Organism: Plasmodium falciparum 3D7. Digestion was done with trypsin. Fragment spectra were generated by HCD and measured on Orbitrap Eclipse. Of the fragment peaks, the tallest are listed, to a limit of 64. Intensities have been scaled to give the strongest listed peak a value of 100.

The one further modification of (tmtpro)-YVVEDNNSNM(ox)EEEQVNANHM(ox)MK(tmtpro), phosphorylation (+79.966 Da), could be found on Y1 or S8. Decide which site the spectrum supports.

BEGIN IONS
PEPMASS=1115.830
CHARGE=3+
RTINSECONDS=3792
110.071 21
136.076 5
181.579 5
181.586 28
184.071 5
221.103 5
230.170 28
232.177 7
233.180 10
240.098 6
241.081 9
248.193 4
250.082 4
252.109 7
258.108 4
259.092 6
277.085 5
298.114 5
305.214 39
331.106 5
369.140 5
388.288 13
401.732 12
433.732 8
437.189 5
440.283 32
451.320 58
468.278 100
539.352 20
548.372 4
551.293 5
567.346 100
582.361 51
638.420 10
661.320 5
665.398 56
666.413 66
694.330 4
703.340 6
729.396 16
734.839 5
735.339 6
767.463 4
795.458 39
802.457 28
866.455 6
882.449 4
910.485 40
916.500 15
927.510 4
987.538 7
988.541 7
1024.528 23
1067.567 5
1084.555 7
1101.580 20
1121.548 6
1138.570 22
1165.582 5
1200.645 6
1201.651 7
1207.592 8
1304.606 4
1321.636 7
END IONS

The ion evidence from b_1 at 468.278, b_2 at 567.346 and b_3 at 666.413 matches a modified S8 and not a modification on Y1. The modification lies on S8, hence (tmtpro)-YVVEDNNS(ph)NM(ox)EEEQVNANHM(ox)MK(tmtpro).

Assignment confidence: 0.98
Assignments: 567.346 -> b_2, 468.278 -> b_1, 666.413 -> b_3, 451.320 -> y_1, 665.398 -> y_3-CH4SO, 582.361 -> y_2, 910.485 -> b_5, 305.214 -> cleaved tag, 795.458 -> b_4, 440.283 -> a_1, 802.457 -> y_4-CH4SO, 1024.528 -> b_6, 1138.570 -> b_7, 110.071 -> imm. H, 539.352 -> a_2, 1101.580 -> y_7-CH4SO, 729.396 -> y_3, 916.500 -> y_5-CH4SO, 401.732 -> y_4-CH4SO++, 638.420 -> a_3, 241.081 -> int(EE-H2O), 433.732 -> y_4++, 1207.592 -> b_8-H3PO4, 1321.636 -> b_9-H3PO4, 1201.651 -> y_8-CH4SO isotope, 988.541 -> y_6-CH4SO isotope, 252.109 -> int(NH), 987.538 -> y_6-CH4SO, 259.092 -> int(EE), 1121.548 -> b_7-NH3, 240.098 -> int(EQ-H2O), 866.455 -> y_4, 1200.645 -> y_8-CH4SO, 136.076 -> imm. Y, 1165.582 -> y_7, 437.189 -> int(NANH), 277.085 -> int(M(ox)E), 258.108 -> int(EQ), 767.463 -> a_4